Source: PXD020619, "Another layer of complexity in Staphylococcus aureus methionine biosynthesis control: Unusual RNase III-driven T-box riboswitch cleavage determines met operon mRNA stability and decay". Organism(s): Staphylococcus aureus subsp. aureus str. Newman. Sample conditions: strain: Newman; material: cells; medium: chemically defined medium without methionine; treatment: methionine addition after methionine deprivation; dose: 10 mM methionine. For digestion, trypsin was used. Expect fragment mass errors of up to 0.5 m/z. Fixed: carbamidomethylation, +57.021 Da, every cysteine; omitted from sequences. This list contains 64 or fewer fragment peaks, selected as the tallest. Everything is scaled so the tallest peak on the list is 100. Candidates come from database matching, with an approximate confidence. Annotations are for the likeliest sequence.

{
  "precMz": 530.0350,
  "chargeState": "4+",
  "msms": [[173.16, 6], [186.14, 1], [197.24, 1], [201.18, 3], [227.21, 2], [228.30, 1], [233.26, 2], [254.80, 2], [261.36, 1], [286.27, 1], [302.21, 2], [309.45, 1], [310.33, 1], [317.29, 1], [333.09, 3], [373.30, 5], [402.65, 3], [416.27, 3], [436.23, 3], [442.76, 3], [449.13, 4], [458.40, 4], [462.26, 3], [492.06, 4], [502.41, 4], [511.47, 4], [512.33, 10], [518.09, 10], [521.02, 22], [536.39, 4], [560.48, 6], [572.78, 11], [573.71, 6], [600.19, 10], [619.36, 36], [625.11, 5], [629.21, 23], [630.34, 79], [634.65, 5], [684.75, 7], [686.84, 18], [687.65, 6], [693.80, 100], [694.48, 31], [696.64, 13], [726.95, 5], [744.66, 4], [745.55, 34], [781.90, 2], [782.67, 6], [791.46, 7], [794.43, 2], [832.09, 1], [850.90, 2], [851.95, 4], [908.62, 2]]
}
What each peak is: 745.55 [y6]; 373.30 [y6 2+]; 726.95 [y12 2+]; 791.46 [y13 2+ +E]; 536.39 [b5]; 630.34 [b11 2+]; 686.84 [b12 2+ +I]; 851.95 [b15 2+ +TDN]; 512.33 [y4-NH3]; 518.09 [b5-H2O]; 600.19 [b16-H2O 3+]
Top candidate: AK[Label:13C(6)15N(2)]NDVEETK[Label:13C(6)15N(2)]DIITDNLFK[Label:13C(6)15N(2)]
ID confidence: confident
Other candidates: -
Mods: a heavy SILAC label on K2, a heavy SILAC label on K9 and a heavy SILAC label on K18; Formula: C73[13C]18H149N17[15N]6O33; Theoretical neutral mass: 2116.1114 Da; Intensity explained: 34%; Bonds covered: 5 of 17; Protein match: Septation ring formation regulator EzrA (ezrA, A6QHQ1); Protein positions: 304-321; Organism: Staphylococcus aureus; Neutral mass: 2116.111 Da; Residues whose order the peaks leave open: A1-V5, E7-I11, T13-N15, L16-K18